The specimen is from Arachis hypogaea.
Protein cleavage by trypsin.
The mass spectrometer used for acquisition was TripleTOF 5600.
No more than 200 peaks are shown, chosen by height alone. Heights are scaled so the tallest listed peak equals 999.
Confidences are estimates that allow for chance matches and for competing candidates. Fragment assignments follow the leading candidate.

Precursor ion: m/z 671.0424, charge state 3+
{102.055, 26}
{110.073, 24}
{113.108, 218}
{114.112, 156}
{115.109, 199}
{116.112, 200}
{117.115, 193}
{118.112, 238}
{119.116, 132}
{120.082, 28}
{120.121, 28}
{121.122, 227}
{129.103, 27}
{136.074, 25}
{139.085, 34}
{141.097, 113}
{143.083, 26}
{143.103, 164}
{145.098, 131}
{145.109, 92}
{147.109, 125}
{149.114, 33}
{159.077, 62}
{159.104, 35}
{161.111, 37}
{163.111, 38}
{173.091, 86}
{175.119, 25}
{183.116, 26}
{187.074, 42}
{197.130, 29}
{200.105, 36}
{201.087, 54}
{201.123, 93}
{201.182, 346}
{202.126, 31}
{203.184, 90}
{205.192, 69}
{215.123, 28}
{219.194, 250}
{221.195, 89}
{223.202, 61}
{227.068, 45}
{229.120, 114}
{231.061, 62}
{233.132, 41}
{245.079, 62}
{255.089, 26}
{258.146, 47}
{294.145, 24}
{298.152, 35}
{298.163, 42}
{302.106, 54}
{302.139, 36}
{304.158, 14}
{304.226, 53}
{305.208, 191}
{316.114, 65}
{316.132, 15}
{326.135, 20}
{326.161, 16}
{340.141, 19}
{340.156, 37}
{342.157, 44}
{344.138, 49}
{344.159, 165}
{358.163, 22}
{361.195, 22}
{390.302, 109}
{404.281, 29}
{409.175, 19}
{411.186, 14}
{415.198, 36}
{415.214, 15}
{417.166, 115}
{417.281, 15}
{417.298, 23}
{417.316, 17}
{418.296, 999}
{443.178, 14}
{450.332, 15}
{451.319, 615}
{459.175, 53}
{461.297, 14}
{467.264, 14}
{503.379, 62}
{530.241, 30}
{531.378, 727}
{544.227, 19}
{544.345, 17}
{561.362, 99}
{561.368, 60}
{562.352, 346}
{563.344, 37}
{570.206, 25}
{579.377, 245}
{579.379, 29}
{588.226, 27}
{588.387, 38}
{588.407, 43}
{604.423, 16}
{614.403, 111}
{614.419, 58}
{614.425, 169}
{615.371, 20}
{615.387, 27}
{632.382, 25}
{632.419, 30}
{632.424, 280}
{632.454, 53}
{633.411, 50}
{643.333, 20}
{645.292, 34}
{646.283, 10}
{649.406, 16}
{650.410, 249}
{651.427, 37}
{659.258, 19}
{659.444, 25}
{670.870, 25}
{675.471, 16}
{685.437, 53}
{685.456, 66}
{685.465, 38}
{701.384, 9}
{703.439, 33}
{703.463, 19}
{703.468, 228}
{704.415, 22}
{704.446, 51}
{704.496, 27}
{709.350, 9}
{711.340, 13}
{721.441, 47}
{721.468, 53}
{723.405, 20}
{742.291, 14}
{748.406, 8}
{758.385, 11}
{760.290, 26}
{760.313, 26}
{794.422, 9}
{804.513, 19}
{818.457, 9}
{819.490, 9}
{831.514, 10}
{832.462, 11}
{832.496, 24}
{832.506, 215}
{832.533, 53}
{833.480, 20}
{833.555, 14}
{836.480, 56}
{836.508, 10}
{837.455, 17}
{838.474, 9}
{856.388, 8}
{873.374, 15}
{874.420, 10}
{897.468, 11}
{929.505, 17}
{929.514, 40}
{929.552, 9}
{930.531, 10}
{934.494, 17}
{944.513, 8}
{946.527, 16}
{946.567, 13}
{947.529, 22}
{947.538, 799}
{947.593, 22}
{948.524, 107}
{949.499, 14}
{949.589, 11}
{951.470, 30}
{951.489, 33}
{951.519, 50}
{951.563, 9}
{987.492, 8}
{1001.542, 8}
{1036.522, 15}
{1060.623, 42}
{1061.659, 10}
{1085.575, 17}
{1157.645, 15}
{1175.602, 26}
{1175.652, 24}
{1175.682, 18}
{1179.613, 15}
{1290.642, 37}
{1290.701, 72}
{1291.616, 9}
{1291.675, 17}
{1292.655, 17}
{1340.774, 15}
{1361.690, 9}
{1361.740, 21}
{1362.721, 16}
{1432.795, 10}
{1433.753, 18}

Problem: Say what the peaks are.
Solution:
mz,ion
451.319,y1
579.377,y2
650.410,y3
721.441,y4
836.480,y5
951.519,y6
1179.613,y8
418.296,b1
531.378,b2
632.424,b3
703.468,b4
832.506,b5
947.538,b6
1060.623,b7
1175.652,b8
1361.690,b10
561.368,y2-H2O
562.352,y2-NH3
703.439,y4-H2O
704.415,y4-NH3
818.457,y5-H2O
934.494,y6-NH3
1290.642,y9-H2O
1291.616,y9-NH3
614.419,b3-H2O
685.456,b4-H2O
929.514,b6-H2O
1157.645,b8-H2O
390.302,a1
503.379,a2
604.423,a3
675.471,a4
804.513,a5
143.083,internal AA
145.098,internal TA-CO
173.091,internal TA
200.105,internal AQ
201.087,internal AE
201.123,internal DL-CO
227.068,internal ED-H2O
229.120,internal DL
231.061,internal DD
245.079,internal ED
316.114,internal AED
358.163,internal EDL
459.175,internal DLDD
102.055,Imm-E
113.108,tag reporter
114.112,tag reporter
115.109,tag reporter
116.112,tag reporter
117.115,tag reporter
118.112,tag reporter
119.116,tag reporter
120.121,tag reporter
121.122,tag reporter
202.126,internal DL-CO isotope

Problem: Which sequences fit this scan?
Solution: (itraq8)-LITAEDLDDAAQK(itraq8), very strong, 99%

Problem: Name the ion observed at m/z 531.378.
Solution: The peak at m/z 531.378 is assigned to b2, which represents the first 2 residues (LI), charge 1+.

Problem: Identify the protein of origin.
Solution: Succinate--CoA ligase [ADP-forming] subunit beta, mitochondrial (Ahy_A02g009260, A0A445EGP6), residues 403 to 415 (shared; other genes: 1).

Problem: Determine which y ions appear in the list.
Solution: y1, y2, y3, y4, y5, y6 and y8.